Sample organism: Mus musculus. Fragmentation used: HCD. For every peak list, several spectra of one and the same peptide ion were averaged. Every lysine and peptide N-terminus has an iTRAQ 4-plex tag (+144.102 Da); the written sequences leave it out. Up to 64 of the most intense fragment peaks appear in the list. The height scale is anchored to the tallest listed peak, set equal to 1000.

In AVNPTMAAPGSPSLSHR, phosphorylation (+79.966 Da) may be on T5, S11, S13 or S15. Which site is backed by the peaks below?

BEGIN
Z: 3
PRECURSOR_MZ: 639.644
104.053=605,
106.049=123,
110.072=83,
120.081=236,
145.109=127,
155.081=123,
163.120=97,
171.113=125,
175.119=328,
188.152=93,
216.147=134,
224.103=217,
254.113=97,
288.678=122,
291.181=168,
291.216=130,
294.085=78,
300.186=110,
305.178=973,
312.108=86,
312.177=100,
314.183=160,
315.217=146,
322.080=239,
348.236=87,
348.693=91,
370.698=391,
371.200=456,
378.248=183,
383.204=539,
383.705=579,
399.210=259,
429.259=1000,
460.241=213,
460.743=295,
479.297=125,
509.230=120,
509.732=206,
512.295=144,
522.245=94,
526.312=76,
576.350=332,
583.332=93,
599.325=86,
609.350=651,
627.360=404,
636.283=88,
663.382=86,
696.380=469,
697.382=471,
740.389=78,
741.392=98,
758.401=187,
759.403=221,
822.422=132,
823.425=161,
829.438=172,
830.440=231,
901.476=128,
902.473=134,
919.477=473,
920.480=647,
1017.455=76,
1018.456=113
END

site: S11 | peptide: AVNPTMAAPGS(ph)PSLSHR. Agreement with y6(2+) at 348.693, y5 at 599.325 and y6 at 696.380 is found for S11 but not for S13. y3 at 399.210, y4 at 512.295 and y6 at 696.380 will fit S11 but will not fit S15. Ion(s) b5 at 627.360, b6 at 758.401 and b7 at 829.438: match for S11, no match for T5.

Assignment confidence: near certain, 99%
Fragment annotation: {"b3": 429.259, "b5-H2O": 609.350, "imm. M": 104.053, "y7-H3PO4(2+)": 383.204, "y9-H3PO4": 919.477, "y6": 696.380, "b5": 627.360, "y1": 175.119, "y3": 399.210, "internal-PGS(ph)": 322.080, "y9-H3PO4(2+)": 460.241, "b6": 758.401, "b7": 829.438, "b2": 315.217, "y4": 512.295, "b1": 216.147, "y8-H3PO4": 822.422, "whole tag": 145.109, "internal-PG": 155.081, "y9(2+)": 509.230, "y2": 312.177, "a1": 188.152, "y6(2+)": 348.693, "y5": 599.325, "imm. H": 110.072, "b6-H2O": 740.389, "y9": 1017.455, "b4": 526.312}